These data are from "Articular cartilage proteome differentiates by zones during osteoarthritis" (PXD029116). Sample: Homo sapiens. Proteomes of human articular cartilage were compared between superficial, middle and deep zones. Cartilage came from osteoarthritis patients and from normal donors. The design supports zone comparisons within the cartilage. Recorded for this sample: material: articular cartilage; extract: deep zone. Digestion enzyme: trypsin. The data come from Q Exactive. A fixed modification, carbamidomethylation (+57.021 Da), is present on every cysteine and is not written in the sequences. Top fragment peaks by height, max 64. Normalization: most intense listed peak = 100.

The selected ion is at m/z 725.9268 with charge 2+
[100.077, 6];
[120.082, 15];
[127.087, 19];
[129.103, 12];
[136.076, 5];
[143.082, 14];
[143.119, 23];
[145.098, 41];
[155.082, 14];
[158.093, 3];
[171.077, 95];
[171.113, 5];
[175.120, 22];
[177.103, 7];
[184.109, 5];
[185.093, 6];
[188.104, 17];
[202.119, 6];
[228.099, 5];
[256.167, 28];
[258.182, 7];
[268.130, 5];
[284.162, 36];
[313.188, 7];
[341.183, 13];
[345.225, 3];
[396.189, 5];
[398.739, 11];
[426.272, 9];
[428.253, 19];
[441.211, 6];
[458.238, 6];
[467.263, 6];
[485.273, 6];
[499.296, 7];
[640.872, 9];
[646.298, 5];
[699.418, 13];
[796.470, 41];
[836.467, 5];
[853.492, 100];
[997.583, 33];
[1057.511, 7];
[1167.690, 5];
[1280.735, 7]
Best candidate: unassigned
Observed mass: 1449.839 Da